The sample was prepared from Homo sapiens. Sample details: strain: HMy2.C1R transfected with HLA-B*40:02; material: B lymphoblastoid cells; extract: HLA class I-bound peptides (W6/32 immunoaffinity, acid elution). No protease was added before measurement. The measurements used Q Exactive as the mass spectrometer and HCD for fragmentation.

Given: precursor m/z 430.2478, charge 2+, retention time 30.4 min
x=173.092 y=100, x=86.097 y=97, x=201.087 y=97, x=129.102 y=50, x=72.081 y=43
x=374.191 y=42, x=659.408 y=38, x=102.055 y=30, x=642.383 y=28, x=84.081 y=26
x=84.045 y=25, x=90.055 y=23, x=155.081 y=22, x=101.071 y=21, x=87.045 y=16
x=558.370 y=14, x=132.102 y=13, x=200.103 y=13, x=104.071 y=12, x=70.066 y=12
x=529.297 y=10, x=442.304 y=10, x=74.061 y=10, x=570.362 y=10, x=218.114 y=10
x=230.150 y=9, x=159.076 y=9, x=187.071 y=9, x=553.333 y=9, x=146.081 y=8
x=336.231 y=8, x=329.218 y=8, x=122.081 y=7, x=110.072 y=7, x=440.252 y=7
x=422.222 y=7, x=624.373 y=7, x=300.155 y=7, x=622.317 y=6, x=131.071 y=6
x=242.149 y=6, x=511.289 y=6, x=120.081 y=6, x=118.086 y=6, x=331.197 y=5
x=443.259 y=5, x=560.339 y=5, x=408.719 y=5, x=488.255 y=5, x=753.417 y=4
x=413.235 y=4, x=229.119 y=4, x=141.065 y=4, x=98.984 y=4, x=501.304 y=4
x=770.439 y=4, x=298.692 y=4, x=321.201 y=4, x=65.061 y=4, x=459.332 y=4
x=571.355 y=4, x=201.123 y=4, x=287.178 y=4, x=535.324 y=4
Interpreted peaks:
y1 +A: 90.06
y2 +Q: 218.11
y3 +L: 331.20
b3 +AGI: 242.15
b6 +VTS: 529.30
b7 +L: 642.38
b8 +Q: 770.44
y2-H2O: 200.10
y2-NH3: 201.09
b6-H2O: 511.29
b7-H2O: 624.37
b8-NH3: 753.42
a2: 101.07
a6: 501.30
Imm-V: 72.08
Imm-T: 74.06
Imm-Q-NH3: 84.05
Imm-L/I: 86.10
Possible sequences:
* AGIVTSLQA - weak, 40%
* AETKVLQA - very weak, 25%
* LSGISALQA - very weak, 5%
* none of these - very weak, 30%